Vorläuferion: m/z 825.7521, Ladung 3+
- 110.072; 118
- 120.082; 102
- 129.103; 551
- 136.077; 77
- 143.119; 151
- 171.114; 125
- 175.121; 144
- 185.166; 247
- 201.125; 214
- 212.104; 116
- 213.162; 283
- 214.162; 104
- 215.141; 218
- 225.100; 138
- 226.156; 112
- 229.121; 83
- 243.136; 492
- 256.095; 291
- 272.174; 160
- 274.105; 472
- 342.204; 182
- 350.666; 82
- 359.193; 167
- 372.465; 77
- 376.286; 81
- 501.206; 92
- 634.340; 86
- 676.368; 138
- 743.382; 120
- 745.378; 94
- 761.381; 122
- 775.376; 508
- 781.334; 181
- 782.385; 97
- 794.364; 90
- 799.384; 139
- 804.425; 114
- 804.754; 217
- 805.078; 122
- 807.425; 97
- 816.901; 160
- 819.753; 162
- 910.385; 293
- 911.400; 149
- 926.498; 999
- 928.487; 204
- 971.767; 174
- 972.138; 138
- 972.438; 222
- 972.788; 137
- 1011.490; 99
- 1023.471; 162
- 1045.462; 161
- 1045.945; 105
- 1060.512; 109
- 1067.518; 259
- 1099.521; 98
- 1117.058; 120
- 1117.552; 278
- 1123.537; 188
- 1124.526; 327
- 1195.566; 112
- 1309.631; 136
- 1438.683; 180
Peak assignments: y1 +R (175.12), y6 (781.33), y7 +E (910.39), y8 +L (1023.47), y9 +T (1124.53), y10 +A (1195.57), y13^2 +PKE (775.38), y18^2 (1067.52), y19^2 +V (1117.06), b2 +IE (243.14), b3 +V (342.20), b8 (926.50), b12^2 (676.37), y9-64 (1060.51), a2 (215.14), parent-18^3 (819.75), y19^2 M+1 (1117.55)
Ranked matches: {"IEVLAERDPKEATLEQEAM[+15.9949]MR": 0.50, "IEVLAERDPKEATLEQEAMM[+15.9949]R": 0.40}
These differ only in where the modification sits.

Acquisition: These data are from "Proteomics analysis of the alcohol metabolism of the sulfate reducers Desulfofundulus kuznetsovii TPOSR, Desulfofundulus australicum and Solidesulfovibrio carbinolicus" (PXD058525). Recorded for this sample: material: cells; genotype: wild type; treatment: electron donor: methanol; dose: 20 mM; medium: sulfate basal medium with cobalt and vitamin B12; time: mid-exponential phase. Cleaved with trypsin. Fragmentation was carried out by HCD, with Orbitrap Exploris 480 as the instrument.